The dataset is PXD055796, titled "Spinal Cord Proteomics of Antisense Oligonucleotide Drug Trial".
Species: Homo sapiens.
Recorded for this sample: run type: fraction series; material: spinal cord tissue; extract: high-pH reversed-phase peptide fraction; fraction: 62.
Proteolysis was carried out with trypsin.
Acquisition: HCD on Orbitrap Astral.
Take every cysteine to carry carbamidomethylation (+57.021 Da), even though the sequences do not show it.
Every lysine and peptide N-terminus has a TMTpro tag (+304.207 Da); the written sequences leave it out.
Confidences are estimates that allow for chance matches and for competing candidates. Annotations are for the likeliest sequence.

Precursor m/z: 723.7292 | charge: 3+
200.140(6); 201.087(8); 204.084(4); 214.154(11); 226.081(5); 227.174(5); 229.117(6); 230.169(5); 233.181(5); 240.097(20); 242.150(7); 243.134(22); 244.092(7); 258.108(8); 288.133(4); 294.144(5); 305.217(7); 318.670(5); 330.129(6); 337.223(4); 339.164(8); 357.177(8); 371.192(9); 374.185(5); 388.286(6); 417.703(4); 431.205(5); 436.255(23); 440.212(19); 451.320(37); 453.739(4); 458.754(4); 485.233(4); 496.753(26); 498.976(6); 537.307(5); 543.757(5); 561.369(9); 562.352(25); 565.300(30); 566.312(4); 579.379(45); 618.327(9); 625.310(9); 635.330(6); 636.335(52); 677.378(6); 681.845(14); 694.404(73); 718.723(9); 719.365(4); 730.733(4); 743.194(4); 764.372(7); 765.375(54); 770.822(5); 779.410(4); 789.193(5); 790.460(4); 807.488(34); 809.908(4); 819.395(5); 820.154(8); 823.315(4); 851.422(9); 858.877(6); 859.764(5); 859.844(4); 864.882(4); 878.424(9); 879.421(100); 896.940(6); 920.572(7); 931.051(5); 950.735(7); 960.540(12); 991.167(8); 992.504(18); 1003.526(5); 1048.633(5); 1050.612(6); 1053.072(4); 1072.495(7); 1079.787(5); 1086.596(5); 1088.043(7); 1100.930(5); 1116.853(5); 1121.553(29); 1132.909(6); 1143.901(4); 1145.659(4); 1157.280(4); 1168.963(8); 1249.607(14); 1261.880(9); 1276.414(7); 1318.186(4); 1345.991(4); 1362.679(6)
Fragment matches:
m/z 879.421: b5
m/z 694.404: y3
m/z 765.375: b4
m/z 636.335: b3
m/z 579.379: y2
m/z 451.320: y1
m/z 807.488: y4
m/z 565.300: b2
m/z 1121.553: b7
m/z 562.352: y2-NH3
m/z 436.255: b1
m/z 243.134: int(LE)
m/z 240.097: int(EQ-H2O)
m/z 992.504: b6
m/z 1249.607: b8
m/z 214.154: int(QL-CO)
m/z 561.369: y2-H2O
m/z 618.327: b3-H2O
m/z 851.422: a5
m/z 371.192: int(LEQ)
m/z 258.108: int(EQ)
m/z 357.177: int(ENL)
m/z 339.164: int(ENL-H2O)
m/z 201.087: int(EA)
m/z 920.572: y5
m/z 242.150: int(QL)
m/z 244.092: int(EN)
m/z 229.117: int(ID)
m/z 1362.679: b9
m/z 677.378: y3-NH3
m/z 330.129: int(EAE)
m/z 227.174: int(LI)
m/z 537.307: a2
m/z 226.081: int(EN-H2O)
m/z 1048.633: y6
m/z 790.460: y4-NH3
m/z 485.233: int(NLEQ)
Best hit: MEAENLEQLIDQK, 99%
Modifications: only the fixed ones
Explained intensity: 65%
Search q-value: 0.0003
Protein match: Laminin subunit gamma-1 (LAMC1, P11047)
Position in protein: 1291-1303
Stretches of unproven order: none